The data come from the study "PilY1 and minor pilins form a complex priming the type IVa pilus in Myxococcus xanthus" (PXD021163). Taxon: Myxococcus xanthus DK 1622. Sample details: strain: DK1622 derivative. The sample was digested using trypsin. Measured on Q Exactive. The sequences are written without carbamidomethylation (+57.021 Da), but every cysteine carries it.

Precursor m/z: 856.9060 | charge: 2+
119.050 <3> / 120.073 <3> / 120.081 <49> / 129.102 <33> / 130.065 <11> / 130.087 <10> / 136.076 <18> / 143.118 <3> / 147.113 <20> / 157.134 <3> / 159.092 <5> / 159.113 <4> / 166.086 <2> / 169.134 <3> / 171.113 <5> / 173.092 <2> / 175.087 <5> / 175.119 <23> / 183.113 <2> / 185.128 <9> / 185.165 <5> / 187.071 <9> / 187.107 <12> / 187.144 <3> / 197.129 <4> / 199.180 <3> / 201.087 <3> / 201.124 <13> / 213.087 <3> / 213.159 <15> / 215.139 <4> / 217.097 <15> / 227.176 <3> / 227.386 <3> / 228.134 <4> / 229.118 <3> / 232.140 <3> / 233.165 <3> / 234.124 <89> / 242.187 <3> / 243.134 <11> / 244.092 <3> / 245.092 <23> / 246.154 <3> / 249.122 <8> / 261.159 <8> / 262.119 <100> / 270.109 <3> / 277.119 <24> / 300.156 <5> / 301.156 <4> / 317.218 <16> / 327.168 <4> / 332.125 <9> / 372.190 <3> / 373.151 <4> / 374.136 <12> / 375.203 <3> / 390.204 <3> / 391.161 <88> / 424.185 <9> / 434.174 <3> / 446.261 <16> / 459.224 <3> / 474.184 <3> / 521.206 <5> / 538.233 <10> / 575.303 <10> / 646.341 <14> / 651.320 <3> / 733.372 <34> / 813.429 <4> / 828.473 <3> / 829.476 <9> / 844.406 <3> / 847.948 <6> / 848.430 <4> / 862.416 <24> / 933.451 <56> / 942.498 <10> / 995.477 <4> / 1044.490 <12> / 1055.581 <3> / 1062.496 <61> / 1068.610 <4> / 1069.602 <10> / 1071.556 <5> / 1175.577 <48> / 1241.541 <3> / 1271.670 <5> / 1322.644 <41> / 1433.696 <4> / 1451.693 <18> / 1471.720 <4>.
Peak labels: 120.081 immonium F, 129.102 y1-H2O, 130.087 y1-NH3, 143.118 internal GL-CO, 147.113 y1, 171.113 internal GL, 173.092 internal EA-CO, 187.071 internal EG, 201.087 internal EA, 215.139 internal LE-CO, 233.165 internal FL-CO, 234.124 a2, 242.187 y2-H2O, 243.134 internal LE, 245.092 b2-NH3, 249.122 internal FE-CO, 261.159 internal FL, 262.119 b2, 277.119 internal FE, 300.156 internal EGL, 317.218 y3, 372.190 internal EFL-H2O, 373.151 b3-H2O, 374.136 b3-NH3, 390.204 internal EFL, 391.161 b3, 424.185 internal FEF, 446.261 y4, 521.206 b4-NH3, 538.233 b4, 575.303 y5, 646.341 y6, 651.320 b5, 733.372 y7, 844.406 y8-H2O, 862.416 y8, 933.451 y9, 1044.490 y10-H2O, 1062.496 y10, 1175.577 y11, 1322.644 y12, 1451.693 y13
Likeliest peptide: NFEFLEAESAEEGLK (near certain, 99%)
Modifications: none | Molecular formula: C76H113N17O28 | Monoisotopic mass: 1711.7941 Da | Bond coverage: 12 of 14 | Neutral mass: 1711.797 Da